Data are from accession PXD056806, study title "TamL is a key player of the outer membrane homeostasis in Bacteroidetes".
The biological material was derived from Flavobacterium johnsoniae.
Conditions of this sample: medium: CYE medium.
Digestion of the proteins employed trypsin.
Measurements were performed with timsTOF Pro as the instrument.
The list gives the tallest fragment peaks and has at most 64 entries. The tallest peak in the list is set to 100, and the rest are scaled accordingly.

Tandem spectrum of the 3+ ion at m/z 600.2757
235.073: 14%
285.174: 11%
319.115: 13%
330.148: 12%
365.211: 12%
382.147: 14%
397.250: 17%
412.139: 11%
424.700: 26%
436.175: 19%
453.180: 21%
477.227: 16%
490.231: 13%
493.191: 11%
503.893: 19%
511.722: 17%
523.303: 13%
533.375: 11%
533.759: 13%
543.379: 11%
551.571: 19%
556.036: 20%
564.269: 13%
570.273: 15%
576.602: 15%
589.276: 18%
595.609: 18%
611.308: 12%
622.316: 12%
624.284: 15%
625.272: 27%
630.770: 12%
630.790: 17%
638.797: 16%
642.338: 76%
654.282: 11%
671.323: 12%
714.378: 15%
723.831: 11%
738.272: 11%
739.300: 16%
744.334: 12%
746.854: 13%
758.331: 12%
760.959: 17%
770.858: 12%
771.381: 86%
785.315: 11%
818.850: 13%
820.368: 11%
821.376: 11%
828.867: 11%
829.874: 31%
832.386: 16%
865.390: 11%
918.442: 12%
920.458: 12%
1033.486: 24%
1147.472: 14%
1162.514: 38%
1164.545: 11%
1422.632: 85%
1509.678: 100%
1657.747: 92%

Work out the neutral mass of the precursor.
1797.805 Da, obtained as 3 × (m/z − 1.00728).

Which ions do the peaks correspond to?
m/z 397.25: y3 +LHK
m/z 642.34: y5 +MN
m/z 771.38: y6 +E
m/z 918.44: y7 +F
m/z 1033.49: y8 +D
m/z 1162.51: y9 +E
m/z 1422.63: y11 +M[+15.9949]L
m/z 1509.68: y12 +S
m/z 503.89: y12^3
m/z 828.87: y13^2 +F
m/z 820.37: y13-NH3^2
m/z 453.18: int AFSM[+15.9949]

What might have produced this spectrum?
AAFSM[+15.9949]LEDFEMNLHK, very high, 99%